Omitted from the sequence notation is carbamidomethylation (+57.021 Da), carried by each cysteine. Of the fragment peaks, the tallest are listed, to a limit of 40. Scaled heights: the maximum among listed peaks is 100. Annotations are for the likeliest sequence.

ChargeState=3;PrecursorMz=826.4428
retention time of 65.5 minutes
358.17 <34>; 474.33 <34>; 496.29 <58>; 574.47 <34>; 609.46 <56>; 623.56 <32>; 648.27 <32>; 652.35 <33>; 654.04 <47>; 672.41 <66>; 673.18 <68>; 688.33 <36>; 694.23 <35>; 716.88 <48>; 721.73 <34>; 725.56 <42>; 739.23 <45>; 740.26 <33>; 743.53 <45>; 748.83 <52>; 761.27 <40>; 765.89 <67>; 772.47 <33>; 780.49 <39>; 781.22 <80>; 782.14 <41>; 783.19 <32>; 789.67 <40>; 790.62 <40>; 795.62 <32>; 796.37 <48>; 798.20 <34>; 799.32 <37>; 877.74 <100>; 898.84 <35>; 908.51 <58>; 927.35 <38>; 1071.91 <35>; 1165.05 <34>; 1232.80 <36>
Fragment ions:
y13	1232.80
y14^2	673.18
b12^2	623.56
b15^2	765.89
y22^2 or b22^2	1071.91
Candidate peptides:
1) STFGVETIPTVIAVNADTGAVVSTK (0.60)

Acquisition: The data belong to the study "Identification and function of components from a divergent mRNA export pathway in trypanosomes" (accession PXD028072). The sample originates from Trypanosoma cruzi Dm28c. The study looks for protein interactors of the mRNA export factors TcSub2 and TceIF4AIII in Trypanosoma cruzi, to find new parts of the trypanosome mRNA maturation and export machinery. Each bait purification is paired with a wild-type control purification. The sample: strain: Dm28c; genotype: wild type. Cleavage enzyme: trypsin. For these measurements the instrument was LTQ Orbitrap XL ETD. Expect fragment mass errors of up to 0.5 m/z.